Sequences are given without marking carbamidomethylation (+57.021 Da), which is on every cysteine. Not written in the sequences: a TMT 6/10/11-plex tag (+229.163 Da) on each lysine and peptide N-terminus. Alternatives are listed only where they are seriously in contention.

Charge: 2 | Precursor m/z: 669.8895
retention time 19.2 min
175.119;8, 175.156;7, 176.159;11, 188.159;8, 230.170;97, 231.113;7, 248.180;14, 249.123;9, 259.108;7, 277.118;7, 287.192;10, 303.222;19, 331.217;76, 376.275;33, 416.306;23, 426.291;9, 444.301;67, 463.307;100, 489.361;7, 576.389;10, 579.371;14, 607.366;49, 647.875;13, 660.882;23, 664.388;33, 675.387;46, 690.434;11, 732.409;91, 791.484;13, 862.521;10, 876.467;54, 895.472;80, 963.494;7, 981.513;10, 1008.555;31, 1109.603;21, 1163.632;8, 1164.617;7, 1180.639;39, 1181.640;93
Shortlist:
  TIYGPDSK 99%
PTMs: only the fixed ones
Elemental formula: C55[13C]8H101N11[15N]2O18
Calculated mass: 1337.7597 Da
Matched intensity: 72%
Cleavages seen: 6 of 7
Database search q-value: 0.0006
Observed mass: 1337.764 Da
Interpreted peaks:
175.119;8 "?", 175.156;7 "?", 176.159;11 "?", 188.159;8 "?", 230.170;97 "whole tag", 231.113;7 "?", 248.180;14 "?", 249.123;9 "?", 259.108;7 "?", 277.118;7 "?", 287.192;10 "?", 303.222;19 "a1", 331.217;76 "b1", 376.275;33 "y1", 416.306;23 "a2", 426.291;9 "b2-H2O", 444.301;67 "b2", 463.307;100 "y2", 489.361;7 "?", 576.389;10 "?", 579.371;14 "a3", 607.366;49 "b3", 647.875;13 "?", 660.882;23 "precursor-H2O++", 664.388;33 "b4", 675.387;46 "y4", 690.434;11 "?", 732.409;91 "y5", 791.484;13 "?", 862.521;10 "?", 876.467;54 "b6", 895.472;80 "y6", 963.494;7 "b7", 981.513;10 "?", 1008.555;31 "y7", 1109.603;21 "?", 1163.632;8 "?", 1164.617;7 "?", 1180.639;39 "?", 1181.640;93 "?"

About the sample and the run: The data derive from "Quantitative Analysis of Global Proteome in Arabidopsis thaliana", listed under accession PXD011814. Sample: Arabidopsis thaliana. Quantitative proteomics of Arabidopsis thaliana seedlings comparing the gr1 mutant with wild type. Samples were TMT 6-plex labelled, pooled and fractionated by high pH reverse-phase HPLC, so each run is one fraction of the mixed sample. Conditions of this sample: material: seedling. Digestion was done with trypsin. Note that the data were acquired on Q Exactive with HCD fragmentation.